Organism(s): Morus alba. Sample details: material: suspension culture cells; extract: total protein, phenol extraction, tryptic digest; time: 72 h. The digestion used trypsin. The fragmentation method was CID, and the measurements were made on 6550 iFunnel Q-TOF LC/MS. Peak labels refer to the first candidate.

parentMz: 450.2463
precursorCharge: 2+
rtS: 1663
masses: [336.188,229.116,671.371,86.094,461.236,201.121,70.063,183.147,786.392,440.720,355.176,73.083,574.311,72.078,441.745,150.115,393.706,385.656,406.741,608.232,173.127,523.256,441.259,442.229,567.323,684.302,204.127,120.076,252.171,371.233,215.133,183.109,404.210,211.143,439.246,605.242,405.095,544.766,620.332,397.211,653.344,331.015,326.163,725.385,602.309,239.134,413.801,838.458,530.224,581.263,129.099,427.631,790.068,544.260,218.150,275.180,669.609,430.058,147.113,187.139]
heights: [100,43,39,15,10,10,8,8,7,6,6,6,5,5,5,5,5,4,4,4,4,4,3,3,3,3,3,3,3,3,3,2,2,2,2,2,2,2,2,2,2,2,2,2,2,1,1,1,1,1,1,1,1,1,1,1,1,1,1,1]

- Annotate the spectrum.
  y1 +K (147.113); y2 +A (218.150); y4 +EG (404.210); y5 +G (461.236); y6 +L (574.311); y7 +P (671.371); y7++ (336.188); y8 +D (786.392); y8++ (393.706); b2 +ID (229.116); a2 (201.121); internal PL-CO (183.147); internal PL (211.143); P immonium (70.063); L/I immonium (86.094)

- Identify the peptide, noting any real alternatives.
  IDPLGEGAK
Estimated probability: 99%

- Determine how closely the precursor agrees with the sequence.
  The calculated value is m/z 450.2453, and the resulting error is +2.3 ppm.

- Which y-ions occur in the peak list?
  y1, y2, y4, y5, y6, y7 and y8.